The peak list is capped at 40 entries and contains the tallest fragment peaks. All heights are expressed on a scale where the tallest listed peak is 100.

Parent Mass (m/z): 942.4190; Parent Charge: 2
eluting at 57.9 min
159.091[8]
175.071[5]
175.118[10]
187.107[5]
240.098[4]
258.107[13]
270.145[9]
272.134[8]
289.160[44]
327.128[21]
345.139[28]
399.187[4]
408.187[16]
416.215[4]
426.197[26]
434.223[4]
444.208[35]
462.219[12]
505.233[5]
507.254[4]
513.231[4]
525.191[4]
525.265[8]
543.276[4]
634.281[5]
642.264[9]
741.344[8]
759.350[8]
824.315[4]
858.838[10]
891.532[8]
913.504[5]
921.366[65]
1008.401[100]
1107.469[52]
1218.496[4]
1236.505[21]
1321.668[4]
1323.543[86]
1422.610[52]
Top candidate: SSTSVVSEVSPSCETDNR, probability 99%
Mods: none; Calculated monoisotopic mass: 1882.8215 Da; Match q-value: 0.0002
Fragment ions: y1 +R 175.118 | y2 +N 289.160 | y4 +TD 505.233 | y5 +E 634.281 | y7 +SC 824.315 | y8 +P 921.366 | y9 +S 1008.401 | y10 +V 1107.469 | y11 +E 1236.505 | y12 +S 1323.543 | y13 +V 1422.610 | b2 +SS 175.071 | b5 +TSV 462.219 | y2-NH3 272.134 | y11-H2O 1218.496 | b3-H2O 258.107 | b4-H2O 345.139 | b5-H2O 444.208 | b6-H2O 543.276 | b8-H2O 759.350 | a5 434.223 | internal SV 187.107

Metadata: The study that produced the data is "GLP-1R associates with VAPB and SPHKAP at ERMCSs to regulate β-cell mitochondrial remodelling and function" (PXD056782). organism=Rattus norvegicus. Conditions of this sample: material: beta cell line (insulinoma cells); extract: anti-FLAG co-immunoprecipitate, on-bead tryptic digest. The digesting enzyme was trypsin. The mass spectrometer used was Q Exactive, with HCD as the fragmentation method.